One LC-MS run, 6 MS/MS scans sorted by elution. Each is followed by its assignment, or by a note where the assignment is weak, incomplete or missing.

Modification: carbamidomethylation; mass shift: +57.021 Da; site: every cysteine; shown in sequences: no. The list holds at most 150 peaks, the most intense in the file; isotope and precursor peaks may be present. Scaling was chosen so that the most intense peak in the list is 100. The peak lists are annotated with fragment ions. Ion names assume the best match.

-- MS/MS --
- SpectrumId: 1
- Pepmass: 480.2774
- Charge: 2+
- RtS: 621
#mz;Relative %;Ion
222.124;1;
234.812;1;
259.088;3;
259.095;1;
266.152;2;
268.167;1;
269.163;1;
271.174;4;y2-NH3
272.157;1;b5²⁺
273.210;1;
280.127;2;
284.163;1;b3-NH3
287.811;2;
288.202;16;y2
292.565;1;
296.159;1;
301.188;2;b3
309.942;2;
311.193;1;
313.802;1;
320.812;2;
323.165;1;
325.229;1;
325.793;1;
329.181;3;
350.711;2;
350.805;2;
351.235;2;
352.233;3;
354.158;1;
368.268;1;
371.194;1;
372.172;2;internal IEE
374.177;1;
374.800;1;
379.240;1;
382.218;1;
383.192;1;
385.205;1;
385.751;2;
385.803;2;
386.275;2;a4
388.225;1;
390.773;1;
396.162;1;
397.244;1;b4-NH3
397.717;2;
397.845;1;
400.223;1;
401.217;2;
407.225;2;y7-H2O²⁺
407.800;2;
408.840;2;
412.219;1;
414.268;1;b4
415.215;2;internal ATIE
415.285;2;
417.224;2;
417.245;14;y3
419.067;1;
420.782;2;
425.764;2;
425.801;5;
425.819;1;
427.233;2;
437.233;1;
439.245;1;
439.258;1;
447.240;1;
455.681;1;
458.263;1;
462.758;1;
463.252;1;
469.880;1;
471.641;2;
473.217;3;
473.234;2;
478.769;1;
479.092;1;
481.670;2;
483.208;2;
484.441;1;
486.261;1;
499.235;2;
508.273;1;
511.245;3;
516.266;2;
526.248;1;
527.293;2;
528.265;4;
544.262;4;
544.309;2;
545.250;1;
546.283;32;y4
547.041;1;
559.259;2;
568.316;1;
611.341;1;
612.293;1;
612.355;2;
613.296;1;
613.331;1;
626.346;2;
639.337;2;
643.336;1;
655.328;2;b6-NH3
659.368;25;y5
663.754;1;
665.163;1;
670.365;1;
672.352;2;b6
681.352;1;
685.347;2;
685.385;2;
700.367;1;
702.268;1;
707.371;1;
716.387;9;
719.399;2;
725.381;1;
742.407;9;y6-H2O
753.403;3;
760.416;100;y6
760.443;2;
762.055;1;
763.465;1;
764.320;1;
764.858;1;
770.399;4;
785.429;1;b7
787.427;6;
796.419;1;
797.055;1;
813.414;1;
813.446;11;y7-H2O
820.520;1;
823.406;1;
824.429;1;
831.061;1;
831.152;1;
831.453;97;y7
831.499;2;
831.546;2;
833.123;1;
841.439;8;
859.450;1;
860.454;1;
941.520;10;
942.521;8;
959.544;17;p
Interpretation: KATIEELR
Estimated probability: 0.99

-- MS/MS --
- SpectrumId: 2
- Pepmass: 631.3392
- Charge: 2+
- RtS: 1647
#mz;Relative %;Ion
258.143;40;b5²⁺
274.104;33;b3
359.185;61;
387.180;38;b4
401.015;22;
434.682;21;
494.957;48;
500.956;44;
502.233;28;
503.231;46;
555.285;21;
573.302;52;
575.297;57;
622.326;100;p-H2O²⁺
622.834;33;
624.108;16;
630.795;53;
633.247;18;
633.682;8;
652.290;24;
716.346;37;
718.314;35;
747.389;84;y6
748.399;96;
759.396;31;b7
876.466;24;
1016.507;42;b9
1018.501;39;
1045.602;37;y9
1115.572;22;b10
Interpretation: ESGLKPFEQVK
Estimated probability: 0.99

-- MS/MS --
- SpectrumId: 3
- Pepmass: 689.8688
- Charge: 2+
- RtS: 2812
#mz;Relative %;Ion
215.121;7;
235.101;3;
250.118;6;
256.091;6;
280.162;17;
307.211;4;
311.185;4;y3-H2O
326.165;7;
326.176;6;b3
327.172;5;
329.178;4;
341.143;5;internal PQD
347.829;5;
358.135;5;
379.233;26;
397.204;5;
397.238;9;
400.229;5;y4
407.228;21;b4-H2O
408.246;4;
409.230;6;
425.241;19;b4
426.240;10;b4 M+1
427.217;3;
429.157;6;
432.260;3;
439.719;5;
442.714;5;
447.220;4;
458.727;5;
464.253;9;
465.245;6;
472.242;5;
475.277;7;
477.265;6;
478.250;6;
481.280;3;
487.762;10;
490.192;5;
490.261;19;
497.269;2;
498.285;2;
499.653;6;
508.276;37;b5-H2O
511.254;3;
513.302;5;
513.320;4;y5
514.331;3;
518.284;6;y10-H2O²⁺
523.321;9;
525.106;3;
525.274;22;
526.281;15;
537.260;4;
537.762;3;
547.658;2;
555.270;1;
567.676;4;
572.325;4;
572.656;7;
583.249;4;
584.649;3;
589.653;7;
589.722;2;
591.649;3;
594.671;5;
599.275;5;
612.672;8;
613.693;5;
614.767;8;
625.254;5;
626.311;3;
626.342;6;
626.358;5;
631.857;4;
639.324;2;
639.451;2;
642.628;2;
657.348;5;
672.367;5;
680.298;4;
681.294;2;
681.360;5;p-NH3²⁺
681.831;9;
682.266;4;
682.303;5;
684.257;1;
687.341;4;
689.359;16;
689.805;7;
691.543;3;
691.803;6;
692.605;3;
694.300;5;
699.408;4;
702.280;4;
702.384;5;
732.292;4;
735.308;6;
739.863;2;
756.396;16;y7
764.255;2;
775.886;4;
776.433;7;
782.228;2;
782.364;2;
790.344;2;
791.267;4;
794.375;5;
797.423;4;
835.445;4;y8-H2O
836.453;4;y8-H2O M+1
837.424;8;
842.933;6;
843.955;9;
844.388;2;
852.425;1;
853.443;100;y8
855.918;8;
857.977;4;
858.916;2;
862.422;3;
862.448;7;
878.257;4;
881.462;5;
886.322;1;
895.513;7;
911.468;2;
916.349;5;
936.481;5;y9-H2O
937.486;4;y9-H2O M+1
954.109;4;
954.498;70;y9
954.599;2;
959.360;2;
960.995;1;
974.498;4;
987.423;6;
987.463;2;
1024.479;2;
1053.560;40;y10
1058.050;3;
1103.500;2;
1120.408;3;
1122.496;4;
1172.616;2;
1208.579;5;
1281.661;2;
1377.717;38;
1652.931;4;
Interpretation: EPVVTPQDLAGPR
Estimated probability: 0.99

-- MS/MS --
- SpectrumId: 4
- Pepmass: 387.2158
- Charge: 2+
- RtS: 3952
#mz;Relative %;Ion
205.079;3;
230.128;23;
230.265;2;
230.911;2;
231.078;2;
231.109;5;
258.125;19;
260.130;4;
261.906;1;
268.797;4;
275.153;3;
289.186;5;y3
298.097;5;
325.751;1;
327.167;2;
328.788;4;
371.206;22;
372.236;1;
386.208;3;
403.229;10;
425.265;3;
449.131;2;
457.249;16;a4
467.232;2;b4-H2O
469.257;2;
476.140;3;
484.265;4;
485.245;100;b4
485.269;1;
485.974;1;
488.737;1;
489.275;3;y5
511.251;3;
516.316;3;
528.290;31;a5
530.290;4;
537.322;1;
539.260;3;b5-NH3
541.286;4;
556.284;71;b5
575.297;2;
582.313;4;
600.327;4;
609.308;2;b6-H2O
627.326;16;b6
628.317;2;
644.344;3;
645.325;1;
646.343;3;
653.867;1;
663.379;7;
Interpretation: RQEAAAK
Estimated probability: 0.70

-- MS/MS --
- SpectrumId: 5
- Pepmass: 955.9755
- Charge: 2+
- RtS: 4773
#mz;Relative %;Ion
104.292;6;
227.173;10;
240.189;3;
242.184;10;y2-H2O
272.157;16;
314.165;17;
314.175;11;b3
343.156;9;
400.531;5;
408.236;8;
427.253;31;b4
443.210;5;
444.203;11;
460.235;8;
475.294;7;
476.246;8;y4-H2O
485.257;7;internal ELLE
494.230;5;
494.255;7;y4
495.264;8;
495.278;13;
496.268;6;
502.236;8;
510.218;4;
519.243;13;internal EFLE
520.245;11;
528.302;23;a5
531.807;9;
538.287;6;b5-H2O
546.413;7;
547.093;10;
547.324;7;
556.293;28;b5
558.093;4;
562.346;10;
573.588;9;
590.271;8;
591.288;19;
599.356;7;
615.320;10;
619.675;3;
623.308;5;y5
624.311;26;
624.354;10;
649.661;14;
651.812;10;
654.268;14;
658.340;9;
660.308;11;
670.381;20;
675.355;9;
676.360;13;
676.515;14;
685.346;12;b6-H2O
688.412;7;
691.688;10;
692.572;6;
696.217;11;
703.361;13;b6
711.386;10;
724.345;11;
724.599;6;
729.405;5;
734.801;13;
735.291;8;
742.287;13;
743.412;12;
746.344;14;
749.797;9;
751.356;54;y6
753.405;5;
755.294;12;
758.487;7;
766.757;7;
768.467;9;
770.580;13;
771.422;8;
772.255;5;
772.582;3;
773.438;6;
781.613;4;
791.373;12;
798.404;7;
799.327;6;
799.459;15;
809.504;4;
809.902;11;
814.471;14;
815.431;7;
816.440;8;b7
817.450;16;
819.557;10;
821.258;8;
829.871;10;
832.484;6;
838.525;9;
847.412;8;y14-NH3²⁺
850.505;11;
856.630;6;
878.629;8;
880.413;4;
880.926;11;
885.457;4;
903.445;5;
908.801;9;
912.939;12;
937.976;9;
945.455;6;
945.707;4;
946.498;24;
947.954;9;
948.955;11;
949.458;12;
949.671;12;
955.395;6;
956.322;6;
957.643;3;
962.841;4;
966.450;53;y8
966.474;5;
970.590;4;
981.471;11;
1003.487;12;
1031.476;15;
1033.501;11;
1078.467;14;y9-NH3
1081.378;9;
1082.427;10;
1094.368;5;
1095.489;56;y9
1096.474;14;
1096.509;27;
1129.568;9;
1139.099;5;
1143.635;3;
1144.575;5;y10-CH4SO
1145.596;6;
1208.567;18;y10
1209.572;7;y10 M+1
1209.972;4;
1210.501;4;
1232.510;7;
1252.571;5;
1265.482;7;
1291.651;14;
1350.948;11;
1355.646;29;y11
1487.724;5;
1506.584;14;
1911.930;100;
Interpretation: AELLEFLESQQESM(ox)IK
Estimated probability: 0.99

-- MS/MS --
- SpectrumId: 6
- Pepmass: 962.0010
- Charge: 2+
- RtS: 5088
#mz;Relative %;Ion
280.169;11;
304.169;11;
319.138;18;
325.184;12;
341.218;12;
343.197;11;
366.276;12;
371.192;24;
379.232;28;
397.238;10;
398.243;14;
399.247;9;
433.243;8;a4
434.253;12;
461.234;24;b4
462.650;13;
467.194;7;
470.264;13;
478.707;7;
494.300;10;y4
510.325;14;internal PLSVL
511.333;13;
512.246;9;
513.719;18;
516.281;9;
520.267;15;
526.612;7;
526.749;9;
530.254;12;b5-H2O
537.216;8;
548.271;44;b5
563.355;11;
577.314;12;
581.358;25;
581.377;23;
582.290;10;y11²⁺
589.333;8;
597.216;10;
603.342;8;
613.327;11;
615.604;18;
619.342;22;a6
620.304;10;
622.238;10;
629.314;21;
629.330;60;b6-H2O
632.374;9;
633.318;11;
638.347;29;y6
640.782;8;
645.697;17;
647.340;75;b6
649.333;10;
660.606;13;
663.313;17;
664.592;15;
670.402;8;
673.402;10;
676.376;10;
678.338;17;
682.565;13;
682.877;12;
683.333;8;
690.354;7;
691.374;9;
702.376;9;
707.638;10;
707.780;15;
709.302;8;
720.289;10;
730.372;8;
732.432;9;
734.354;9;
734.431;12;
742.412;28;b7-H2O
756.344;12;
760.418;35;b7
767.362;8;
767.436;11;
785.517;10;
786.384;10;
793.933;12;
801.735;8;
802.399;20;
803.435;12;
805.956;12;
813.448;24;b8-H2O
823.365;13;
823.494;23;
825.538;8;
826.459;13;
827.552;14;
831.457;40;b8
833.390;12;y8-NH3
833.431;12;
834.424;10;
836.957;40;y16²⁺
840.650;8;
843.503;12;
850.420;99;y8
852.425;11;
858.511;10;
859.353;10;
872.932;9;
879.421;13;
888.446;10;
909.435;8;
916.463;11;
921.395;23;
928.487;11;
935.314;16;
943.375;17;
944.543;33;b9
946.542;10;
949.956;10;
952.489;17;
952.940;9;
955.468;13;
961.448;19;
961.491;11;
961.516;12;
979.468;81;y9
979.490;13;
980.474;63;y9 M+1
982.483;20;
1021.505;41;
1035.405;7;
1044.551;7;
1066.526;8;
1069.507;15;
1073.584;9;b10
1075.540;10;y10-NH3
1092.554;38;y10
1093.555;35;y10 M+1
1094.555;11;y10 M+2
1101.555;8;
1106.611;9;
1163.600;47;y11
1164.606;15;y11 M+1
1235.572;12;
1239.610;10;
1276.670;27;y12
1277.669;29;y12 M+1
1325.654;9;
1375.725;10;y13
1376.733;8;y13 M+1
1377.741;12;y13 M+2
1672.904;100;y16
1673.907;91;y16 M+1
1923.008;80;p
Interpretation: YSPLSVLAIEPDGSIAYK
Estimated probability: 0.99
Probably co-isolated: ELQVQGFVSTVTELSER (2+, m/z 961.49): b3 (371.192), y5 (633.318), y7 (833.431), y9 (1021.505)

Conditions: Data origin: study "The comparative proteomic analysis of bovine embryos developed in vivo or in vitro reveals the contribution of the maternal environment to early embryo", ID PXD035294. The sample analysed here came from Bos taurus. For digestion, trypsin was used. Mass spectrometer used: timsTOF.